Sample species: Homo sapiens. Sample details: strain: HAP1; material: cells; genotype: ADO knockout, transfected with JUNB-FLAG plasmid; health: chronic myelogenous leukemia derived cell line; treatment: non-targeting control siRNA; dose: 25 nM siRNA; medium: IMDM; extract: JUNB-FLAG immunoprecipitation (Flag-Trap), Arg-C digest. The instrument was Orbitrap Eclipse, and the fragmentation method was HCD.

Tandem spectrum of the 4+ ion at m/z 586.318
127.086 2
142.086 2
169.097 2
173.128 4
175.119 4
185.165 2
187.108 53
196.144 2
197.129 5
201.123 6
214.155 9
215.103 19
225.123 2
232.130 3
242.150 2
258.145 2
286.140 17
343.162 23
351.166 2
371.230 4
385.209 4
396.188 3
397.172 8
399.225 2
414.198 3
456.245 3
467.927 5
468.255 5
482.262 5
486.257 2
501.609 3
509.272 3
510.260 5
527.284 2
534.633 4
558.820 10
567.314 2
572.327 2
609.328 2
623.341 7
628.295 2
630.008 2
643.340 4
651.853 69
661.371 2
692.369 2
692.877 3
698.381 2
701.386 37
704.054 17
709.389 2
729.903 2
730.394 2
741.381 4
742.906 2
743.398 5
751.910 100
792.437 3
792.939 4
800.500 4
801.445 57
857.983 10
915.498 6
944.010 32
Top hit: DVQIGDIVTVGEC[Carbamidomethyl]RPLSKTVR - 99%
Calculated monoisotopic mass: 2341.2424 Da
Explained intensity: 85%
Bond coverage: 13 of 20
Taxon: Homo sapiens
Residues the ladder does not order: D1-V2, C13-R14, P15-V20
Marked peaks:
m/z 751.910: y13^2
m/z 651.853: y11^2
m/z 801.445: y14^2
m/z 187.108: a2
m/z 701.386: y12^2
m/z 944.010: y17^2
m/z 343.162: b3
m/z 215.103: b2
m/z 286.140: internal-IGD
m/z 558.820: y9^2
m/z 857.983: y15^2
m/z 214.155: internal-QI-CO
m/z 623.341: y10^2
m/z 915.498: y16^2
m/z 201.123: internal-VT
m/z 467.927: y12^3
m/z 743.398: y13-NH3^2
m/z 385.209: internal-GDIV
m/z 173.128: internal-VT-CO
m/z 792.939: y14-NH3^2
m/z 534.633: y14^3
m/z 800.500: y7
m/z 741.381: b7
m/z 175.119: y1
m/z 643.340: y11-NH3^2
m/z 501.609: y13^3
m/z 792.437: y14-H2O^2
m/z 456.245: b4
m/z 414.198: internal-QIGD
m/z 692.877: y12-NH3^2
m/z 742.906: y13-H2O^2
m/z 242.150: internal-QI
m/z 628.295: b6
m/z 258.145: internal-TVG
m/z 399.225: internal-IGDI
m/z 572.327: y15^3